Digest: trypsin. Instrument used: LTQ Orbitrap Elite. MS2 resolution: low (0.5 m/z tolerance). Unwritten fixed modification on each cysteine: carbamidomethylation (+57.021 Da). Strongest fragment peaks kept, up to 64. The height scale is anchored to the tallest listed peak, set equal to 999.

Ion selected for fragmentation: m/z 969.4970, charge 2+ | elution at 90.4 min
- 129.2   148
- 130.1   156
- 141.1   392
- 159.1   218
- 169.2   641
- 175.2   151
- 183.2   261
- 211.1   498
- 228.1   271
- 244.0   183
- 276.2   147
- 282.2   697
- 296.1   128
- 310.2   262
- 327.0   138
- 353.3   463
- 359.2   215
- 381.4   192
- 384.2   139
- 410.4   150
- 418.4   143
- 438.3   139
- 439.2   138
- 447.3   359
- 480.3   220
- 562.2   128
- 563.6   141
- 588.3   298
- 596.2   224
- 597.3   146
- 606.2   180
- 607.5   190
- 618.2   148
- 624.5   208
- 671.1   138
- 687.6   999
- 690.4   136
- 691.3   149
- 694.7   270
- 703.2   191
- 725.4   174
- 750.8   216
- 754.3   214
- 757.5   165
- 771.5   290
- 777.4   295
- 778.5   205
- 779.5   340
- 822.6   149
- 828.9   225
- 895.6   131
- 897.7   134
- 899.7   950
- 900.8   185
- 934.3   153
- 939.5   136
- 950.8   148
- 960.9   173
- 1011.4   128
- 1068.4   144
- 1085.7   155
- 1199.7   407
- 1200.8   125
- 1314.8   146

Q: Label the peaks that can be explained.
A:
y1-H2O 129.2
y1-NH3 130.1
a2 141.1
W immonium 159.1
b2 169.2
b3 282.2
a4 353.3
b4 381.4
a5 410.4
y3 418.4
b5 438.3
y5 588.3
b6 624.5
y6 687.6
y13²⁺ 779.5
y8 899.7
y8 iso1 900.8
y16²⁺ 934.3
y9 1085.7
y10 1199.7
y10 iso1 1200.8
y11 1314.8

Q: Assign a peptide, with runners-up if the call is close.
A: APLVGWDNWPDVGLRDK, 99%